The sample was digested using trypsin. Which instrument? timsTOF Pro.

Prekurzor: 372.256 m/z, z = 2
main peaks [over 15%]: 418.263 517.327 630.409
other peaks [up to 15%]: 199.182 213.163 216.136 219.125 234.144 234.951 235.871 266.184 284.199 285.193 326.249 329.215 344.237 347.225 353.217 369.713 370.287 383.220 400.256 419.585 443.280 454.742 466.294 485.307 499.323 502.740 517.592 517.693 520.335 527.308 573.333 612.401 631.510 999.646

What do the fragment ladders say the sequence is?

Neutral mass 742.497 Da (precursor m/z 372.256, 2+).

We read the y series from the C-terminus, starting from water plus a proton (19.018):
y2 234.144: +215.126 = perhaps K + S (order unknown)
y3 347.225: +113.081 = L/I
y4 418.263: +71.038 = A
y5 517.327: +99.064 = V
y6 630.409: +113.082 = L/I
Last y ion to whole peptide (MH+): 113.10 = L/I

What the steps support is LLVAL{215.126}; they leave the rest open. Mass does not tell L from I, so L stands for either.

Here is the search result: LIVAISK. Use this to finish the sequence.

The gap of 215.126 is SK, calculated 215.127.
Calculated mass 742.495 Da; observed 742.497 Da.

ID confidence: 99%
What each peak is:
| m/z | ion |
|---|---|
| 199.182 | a2 |
| 216.136 | y2-H2O |
| 234.144 | y2 |
| 326.249 | b3 |
| 329.215 | y3-H2O |
| 347.225 | y3 |
| 400.256 | y4-H2O |
| 418.263 | y4 |
| 499.323 | y5-H2O |
| 517.327 | y5 |
| 612.401 | y6-H2O |
| 630.409 | y6 |